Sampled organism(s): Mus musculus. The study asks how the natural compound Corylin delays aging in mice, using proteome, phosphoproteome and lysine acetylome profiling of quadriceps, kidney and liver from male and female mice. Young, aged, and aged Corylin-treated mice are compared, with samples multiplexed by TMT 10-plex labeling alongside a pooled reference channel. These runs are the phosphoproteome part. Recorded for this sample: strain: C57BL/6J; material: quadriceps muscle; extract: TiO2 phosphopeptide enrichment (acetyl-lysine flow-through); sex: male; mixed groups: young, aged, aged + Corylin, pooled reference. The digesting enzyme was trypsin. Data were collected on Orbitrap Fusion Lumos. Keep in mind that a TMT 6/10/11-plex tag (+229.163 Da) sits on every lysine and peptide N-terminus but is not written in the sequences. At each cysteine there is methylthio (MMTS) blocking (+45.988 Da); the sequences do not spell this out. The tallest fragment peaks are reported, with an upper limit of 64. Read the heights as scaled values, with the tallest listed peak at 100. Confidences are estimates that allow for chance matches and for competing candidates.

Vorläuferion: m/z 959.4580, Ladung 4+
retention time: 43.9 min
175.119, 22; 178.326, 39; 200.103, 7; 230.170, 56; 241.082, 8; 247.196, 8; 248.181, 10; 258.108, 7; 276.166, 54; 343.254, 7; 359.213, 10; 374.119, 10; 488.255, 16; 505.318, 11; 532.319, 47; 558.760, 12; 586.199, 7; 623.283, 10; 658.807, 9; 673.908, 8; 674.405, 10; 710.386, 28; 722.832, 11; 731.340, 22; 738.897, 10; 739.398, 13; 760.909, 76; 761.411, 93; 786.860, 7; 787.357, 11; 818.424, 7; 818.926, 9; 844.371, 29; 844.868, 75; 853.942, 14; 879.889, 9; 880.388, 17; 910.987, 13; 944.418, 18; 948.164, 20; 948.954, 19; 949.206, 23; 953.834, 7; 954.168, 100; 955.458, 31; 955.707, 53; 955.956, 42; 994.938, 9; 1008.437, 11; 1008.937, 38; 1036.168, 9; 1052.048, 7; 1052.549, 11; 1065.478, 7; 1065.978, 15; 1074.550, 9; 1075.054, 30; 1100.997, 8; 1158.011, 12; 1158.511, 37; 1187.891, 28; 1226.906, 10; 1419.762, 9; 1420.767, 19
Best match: EEGGENRDQAQEDAQEIADTPSGDKTSLETR, probable, 90%
Calculated mass: 3833.8193 Da
Precursor mass error: -4.3 ppm
Backbone bonds with an ion: 15 of 30
Species: Mus musculus
Residues the ladder does not order: G3-E5, N6-D8, Q9-E12, Q15-E16, P21-D24, K25-E29
Fragment matches:
175.119, 22 = y(1); 178.326, 39 = n/a; 200.103, 7 = n/a; 230.170, 56 = cleaved tag; 241.082, 8 = n/a; 247.196, 8 = n/a; 248.181, 10 = n/a; 258.108, 7 = n/a; 276.166, 54 = y(2); 343.254, 7 = n/a; 359.213, 10 = b(1); 374.119, 10 = n/a; 488.255, 16 = b(2); 505.318, 11 = n/a; 532.319, 47 = y(7)²⁺; 558.760, 12 = b(8)²⁺; 586.199, 7 = n/a; 623.283, 10 = n/a; 658.807, 9 = n/a; 673.908, 8 = n/a; 674.405, 10 = n/a; 710.386, 28 = y(11)²⁺; 722.832, 11 = n/a; 731.340, 22 = b(5); 738.897, 10 = n/a; 739.398, 13 = n/a; 760.909, 76 = y(12)²⁺; 761.411, 93 = y(12)²⁺ isotope; 786.860, 7 = b(12)²⁺; 787.357, 11 = b(12)²⁺ isotope; 818.424, 7 = y(13)²⁺; 818.926, 9 = y(13)²⁺ isotope; 844.371, 29 = b(13)²⁺; 844.868, 75 = n/a; 853.942, 14 = y(14)²⁺; 879.889, 9 = b(14)²⁺; 880.388, 17 = b(14)²⁺ isotope; 910.987, 13 = n/a; 944.418, 18 = n/a; 948.164, 20 = n/a; 948.954, 19 = n/a; 949.206, 23 = n/a; 953.834, 7 = n/a; 954.168, 100 = n/a; 955.458, 31 = n/a; 955.707, 53 = n/a; 955.956, 42 = n/a; 994.938, 9 = n/a; 1008.437, 11 = b(16)²⁺; 1008.937, 38 = n/a; 1036.168, 9 = n/a; 1052.048, 7 = n/a; 1052.549, 11 = n/a; 1065.478, 7 = n/a; 1065.978, 15 = n/a; 1074.550, 9 = y(18)²⁺; 1075.054, 30 = n/a; 1100.997, 8 = n/a; 1158.011, 12 = b(19)²⁺; 1158.511, 37 = n/a; 1187.891, 28 = n/a; 1226.906, 10 = n/a; 1419.762, 9 = y(11); 1420.767, 19 = n/a